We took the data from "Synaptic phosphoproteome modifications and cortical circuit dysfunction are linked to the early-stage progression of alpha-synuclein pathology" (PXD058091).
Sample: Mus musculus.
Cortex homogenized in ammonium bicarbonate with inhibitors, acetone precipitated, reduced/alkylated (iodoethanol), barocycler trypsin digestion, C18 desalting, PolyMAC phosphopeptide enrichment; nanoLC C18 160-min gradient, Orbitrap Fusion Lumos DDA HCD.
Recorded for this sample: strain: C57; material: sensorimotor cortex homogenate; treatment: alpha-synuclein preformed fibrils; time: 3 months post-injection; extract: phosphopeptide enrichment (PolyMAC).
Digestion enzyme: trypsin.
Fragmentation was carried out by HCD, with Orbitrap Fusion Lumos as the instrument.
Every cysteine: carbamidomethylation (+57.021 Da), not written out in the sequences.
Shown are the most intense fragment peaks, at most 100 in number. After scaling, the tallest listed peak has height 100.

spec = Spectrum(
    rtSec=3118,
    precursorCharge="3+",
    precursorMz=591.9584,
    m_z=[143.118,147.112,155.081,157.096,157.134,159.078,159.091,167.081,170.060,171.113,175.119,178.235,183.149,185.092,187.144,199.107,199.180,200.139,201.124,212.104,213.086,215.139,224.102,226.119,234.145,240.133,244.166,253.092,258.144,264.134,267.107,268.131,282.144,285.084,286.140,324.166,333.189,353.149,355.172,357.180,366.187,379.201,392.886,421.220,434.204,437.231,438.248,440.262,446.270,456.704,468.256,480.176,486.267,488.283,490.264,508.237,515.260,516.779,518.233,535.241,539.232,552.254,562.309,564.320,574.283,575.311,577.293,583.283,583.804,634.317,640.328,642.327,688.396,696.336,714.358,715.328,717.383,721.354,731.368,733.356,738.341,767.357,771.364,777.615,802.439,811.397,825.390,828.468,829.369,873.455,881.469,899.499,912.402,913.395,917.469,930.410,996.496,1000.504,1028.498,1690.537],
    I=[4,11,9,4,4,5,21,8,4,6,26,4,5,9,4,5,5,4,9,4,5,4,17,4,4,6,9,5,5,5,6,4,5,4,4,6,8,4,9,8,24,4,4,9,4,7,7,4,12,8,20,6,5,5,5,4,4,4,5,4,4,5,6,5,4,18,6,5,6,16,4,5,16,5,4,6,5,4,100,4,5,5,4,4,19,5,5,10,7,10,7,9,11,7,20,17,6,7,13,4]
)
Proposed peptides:
* WLHDYNTLPGSSIDR (99%)
Chemical formula: C79H116N22O25 | Theoretical neutral mass: 1772.8482 Da | Mass error: +2.9 ppm | Matched intensity: 33% | Bond coverage: 10 of 14 | Protein's organism: Mus musculus | Stretches of unproven order: W1-H3, S12-D14
Interpreted peaks: 731.368 y7; 175.119 y1; 366.187 y7(2+); 159.091 imm(W); 930.410 b7; 634.317 y6; 912.402 b7-18; 357.180 y7-18(2+); 456.704 b7-18(2+); 437.231 b3; 829.369 b6; 913.395 b7-17; 577.293 y5; 715.328 b5; 490.264 y4; 552.254 b4